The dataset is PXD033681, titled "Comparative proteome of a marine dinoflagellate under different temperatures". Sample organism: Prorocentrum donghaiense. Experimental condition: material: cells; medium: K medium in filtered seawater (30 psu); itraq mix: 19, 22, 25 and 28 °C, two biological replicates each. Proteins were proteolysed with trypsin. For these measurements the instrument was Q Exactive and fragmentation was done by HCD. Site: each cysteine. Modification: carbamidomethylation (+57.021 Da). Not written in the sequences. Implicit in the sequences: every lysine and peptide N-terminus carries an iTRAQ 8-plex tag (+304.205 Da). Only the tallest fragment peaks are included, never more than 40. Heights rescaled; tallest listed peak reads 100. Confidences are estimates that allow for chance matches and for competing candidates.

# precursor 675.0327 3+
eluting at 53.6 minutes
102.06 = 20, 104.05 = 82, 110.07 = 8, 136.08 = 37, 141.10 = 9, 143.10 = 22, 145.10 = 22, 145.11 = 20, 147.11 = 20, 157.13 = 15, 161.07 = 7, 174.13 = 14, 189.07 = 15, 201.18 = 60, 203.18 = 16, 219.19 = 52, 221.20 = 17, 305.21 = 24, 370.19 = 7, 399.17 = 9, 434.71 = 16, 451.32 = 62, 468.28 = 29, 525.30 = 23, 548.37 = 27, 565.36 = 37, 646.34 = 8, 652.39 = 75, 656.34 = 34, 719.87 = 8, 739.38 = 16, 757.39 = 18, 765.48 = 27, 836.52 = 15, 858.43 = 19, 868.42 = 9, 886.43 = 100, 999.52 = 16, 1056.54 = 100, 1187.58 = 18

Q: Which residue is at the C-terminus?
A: Lysine, K.

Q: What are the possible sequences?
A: YGMTEIGMALSNK
Confidence: 0.99

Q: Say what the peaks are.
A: 451.32 is y1 | 565.36 is y2 | 652.39 is y3 | 765.48 is y4 | 836.52 is y5 | 468.28 is b1 | 525.30 is b2 | 656.34 is b3 | 757.39 is b4 | 886.43 is b5 | 999.52 is b6 | 1056.54 is b7 | 1187.58 is b8 | 739.38 is b4-H2O | 868.42 is b5-H2O | 858.43 is a5 | 161.07 is internal GM-CO | 189.07 is internal GM | 102.06 is imm(E) | 104.05 is imm(M) | 136.08 is imm(Y) | 305.21 is whole tag